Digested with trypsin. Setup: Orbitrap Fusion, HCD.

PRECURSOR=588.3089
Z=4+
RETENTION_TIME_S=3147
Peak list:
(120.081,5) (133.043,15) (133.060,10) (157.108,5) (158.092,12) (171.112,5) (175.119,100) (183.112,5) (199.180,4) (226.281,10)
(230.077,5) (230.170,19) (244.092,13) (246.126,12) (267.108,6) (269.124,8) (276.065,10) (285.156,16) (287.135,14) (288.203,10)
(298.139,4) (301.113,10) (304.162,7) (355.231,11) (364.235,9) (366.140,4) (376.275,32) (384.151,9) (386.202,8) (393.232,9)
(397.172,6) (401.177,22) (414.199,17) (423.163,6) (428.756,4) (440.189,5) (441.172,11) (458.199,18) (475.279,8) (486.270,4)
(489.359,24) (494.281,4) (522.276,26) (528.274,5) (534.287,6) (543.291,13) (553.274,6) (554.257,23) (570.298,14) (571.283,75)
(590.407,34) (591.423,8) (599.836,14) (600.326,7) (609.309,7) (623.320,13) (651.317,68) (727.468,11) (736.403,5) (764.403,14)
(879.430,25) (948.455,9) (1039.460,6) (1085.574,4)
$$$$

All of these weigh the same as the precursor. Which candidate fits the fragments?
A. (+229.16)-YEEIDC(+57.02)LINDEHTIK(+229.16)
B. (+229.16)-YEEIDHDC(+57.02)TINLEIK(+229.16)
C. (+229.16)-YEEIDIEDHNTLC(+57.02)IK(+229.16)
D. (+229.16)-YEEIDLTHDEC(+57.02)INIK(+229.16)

Answer: A
In terms of matched b and y ions, the counts are 16 for A, 8 for B, 8 for C and 8 for D.

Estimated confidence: 0.90
Peak assignments:
y1 +K(+229.16) 376.275
y2 +I 489.359
y3 +T 590.407
y4 +H 727.468
y4²⁺ 364.235
y5²⁺ +E 428.756
y6²⁺ +D 486.270
y7 +N 1085.574
y7²⁺ 543.291
y8²⁺ +I 599.836
b1 +(+229.16)-Y 393.232
b2 +E 522.276
b3 +E 651.317
b4 +I 764.403
b5 +D 879.430
b6 +C(+57.02) 1039.460
y4-H2O²⁺ 355.231
y7-H2O²⁺ 534.287
a2 494.281
a3 623.320
a4 736.403
imm. C(cam) 133.043
cleaved tag 230.170